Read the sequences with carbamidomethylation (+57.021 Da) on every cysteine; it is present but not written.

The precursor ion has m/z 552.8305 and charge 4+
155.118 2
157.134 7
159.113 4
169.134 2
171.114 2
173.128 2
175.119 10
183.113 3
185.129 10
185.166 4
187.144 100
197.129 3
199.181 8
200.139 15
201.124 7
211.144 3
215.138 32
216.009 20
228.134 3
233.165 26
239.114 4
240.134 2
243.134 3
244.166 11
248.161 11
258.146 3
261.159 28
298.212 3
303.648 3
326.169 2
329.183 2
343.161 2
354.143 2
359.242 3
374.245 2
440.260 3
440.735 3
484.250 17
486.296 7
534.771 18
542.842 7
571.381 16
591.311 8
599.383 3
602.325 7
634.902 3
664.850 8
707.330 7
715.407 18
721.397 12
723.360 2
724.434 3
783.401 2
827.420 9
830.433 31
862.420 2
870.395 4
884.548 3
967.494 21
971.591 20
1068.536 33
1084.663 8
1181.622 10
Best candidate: NLEKAAAELALISGQKPLITK
Estimated probability: 0.90
PTMs: none
Mass error: +1.8 ppm
From protein: Large ribosomal subunit protein uL5 (rplE, Q8DS25)
Species: Streptococcus mutans
Neutral mass: 2207.293 Da
Residues the ladder does not order: N1-L2, E3-E8, G14-K16, P17-I19, T20-K21
Assigned peaks: 248.161 (y2); 571.381 (y5); 884.548 (y8); 971.591 (y9); 486.296 (y9^2); 1084.663 (y10); 542.842 (y10^2); 599.383 (y11^2); 634.902 (y12^2); 228.134 (b2); 827.420 (b8); 200.139 (a2); 329.183 (a3)
Likely interfering peptide: TIIFITHDLNEALR, charge 3, m/z 552.64; its peaks: 175.119 (y1); 215.138 (b2); 359.242 (y3); 602.325 (y5); 715.407 (y6); 830.433 (y7); 967.494 (y8); 1068.536 (y9); 1181.622 (y10)

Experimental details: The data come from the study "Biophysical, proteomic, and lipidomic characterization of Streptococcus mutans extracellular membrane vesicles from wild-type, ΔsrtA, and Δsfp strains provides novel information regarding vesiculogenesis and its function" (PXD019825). Biological source: Streptococcus mutans serotype C. Conditions of this sample: material: cytoplasmic membrane; medium: Terleckyj defined medium; genotype: srtA deletion. Protease: trypsin. Instrument of acquisition: Q Exactive HF.